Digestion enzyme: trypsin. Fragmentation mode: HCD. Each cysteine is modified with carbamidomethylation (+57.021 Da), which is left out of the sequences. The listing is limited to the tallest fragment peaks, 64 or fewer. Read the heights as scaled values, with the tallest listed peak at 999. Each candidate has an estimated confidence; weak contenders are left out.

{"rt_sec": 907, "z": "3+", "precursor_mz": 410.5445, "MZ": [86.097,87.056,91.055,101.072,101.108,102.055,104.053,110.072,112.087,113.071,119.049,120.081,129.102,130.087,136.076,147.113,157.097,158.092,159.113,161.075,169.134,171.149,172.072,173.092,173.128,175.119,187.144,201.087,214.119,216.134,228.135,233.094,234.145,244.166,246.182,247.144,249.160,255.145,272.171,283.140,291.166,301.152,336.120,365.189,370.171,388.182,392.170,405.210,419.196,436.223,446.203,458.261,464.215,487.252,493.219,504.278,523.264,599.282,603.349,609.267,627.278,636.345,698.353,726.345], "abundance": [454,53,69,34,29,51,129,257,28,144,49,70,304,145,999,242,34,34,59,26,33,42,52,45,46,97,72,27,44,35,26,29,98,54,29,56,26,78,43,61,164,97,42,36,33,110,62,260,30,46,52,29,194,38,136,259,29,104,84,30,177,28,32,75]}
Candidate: KGDYYVVNGSK - 99%
Chemical formula: C55H84N14O18
Monoisotopic mass: 1228.6088 Da
Mass error: +2.3 ppm
Intensity explained: 60%
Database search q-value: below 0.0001
Order not shown by the fragments: K1-D3
Fragment matches: y1 = 147.11, y2 = 234.15, y3 = 291.17, y4 = 405.21, y5 = 504.28, y6 = 603.35, b3 = 301.15, b4 = 464.22, b5 = 627.28, b6 = 726.35, y1-18 = 129.10, y1-17 = 130.09, y2-18 = 216.13, y4-17 = 388.18, y5-17 = 487.25, b3-18 = 283.14, b4-18 = 446.20, b5-18 = 609.27, a1 = 101.11, a5 = 599.28, a6 = 698.35, internal-NG = 172.07, internal-VN = 214.12, internal-GDY = 336.12, imm N = 87.06, imm Y = 136.08